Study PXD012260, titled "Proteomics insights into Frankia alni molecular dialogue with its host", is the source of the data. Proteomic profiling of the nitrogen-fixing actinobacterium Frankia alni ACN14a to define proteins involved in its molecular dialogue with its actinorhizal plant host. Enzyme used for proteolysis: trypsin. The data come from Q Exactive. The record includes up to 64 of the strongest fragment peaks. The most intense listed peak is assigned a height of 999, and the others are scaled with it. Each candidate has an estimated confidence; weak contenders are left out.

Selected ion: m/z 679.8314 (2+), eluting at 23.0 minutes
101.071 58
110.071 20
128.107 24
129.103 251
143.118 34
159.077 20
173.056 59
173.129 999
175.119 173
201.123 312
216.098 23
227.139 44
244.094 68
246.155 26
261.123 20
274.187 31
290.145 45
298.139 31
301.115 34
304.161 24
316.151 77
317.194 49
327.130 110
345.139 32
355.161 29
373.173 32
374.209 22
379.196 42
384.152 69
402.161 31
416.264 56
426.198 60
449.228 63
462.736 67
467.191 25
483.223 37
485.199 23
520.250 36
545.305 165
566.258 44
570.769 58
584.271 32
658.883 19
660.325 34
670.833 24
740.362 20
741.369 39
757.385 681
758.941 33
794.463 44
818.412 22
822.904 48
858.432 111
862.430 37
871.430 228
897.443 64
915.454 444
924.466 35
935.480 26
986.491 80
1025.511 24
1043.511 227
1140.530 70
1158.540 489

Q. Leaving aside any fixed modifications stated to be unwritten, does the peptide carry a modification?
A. Nope.

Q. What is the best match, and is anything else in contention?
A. TVDGAGTPDEVAAR
Probability correct: 99%
Other candidates: n/a

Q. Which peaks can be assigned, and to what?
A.
173.13: a(2)+
757.39: y(7)+
1158.54: y(12)+
915.45: y(9)+
201.12: b(2)+
1043.51: y(11)+
175.12: y(1)+
545.31: y(5)+
858.43: y(8)+
986.49: y(10)+
316.15: b(3)+
1140.53: y(12)-H2O+
244.09: int(DGA)
897.44: y(9)-H2O+
449.23: y(9)-H2O++
426.20: b(5)-H2O+
173.06: int(DG)
570.77: y(12)-H2O++
416.26: y(4)+
317.19: y(3)+
379.20: y(7)++
483.22: b(6)-H2O+
301.12: int(DGAG)
373.17: b(4)+
584.27: b(7)-H2O+
298.14: b(3)-H2O+
355.16: b(4)-H2O+
246.16: y(2)+
670.83: parent-H2O++
1025.51: y(11)-H2O+
159.08: int(GT)
740.36: y(7)-NH3+

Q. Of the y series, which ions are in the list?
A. y1, y2, y3, y4, y5, y7, y8, y9, y10, y11 and y12.

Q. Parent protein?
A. Adenylate kinase (adk, Q0RFY5), residues 168 to 181.

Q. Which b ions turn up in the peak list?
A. b2, b3 and b4.

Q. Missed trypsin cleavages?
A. Zero missed sites.